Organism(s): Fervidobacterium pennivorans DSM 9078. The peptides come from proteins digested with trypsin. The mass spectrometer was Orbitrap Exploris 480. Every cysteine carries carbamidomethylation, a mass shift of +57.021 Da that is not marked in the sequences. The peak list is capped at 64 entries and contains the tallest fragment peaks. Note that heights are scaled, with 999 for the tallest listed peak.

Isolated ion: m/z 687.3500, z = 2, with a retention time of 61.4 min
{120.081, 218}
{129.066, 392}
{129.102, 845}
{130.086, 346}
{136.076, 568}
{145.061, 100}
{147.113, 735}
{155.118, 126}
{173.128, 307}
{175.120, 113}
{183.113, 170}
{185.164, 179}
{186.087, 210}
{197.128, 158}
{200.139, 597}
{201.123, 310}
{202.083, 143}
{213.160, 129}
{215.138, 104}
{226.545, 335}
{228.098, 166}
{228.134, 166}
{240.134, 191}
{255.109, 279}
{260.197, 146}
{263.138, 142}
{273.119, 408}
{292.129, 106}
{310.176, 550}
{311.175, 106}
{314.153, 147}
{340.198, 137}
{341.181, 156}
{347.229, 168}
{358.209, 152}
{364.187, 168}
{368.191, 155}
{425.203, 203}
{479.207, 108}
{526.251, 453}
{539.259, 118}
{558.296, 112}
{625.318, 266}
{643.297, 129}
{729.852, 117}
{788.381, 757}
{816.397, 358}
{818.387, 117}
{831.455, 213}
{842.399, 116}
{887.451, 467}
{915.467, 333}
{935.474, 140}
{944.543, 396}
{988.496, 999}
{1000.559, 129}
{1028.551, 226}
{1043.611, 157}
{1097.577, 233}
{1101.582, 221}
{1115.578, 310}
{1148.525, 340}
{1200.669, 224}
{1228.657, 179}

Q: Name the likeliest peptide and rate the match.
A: GAGSLTVYVTDYK [99%]

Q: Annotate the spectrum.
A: 988.496: y8 | 129.102: y1-H2O | 788.381: y6 | 147.113: y1 | 136.076: imm. Y | 310.176: y2 | 887.451: y7 | 526.251: y4 | 273.119: b4 | 129.066: b2 | 130.086: y1-NH3 | 201.123: int SL | 173.128: int SL-CO | 255.109: b4-H2O | 625.318: y5 | 1101.582: y9 | 186.087: b3 | 425.203: y3 | 183.113: int SL-H2O | 364.187: int TVY | 197.128: int LT-H2O | 368.191: b5-H2O | 263.138: int VY | 215.138: int LT | 145.061: int GS

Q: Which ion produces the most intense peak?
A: m/z 988.496 is y8: the last 8 residues (TVYVTDYK), charge 1+.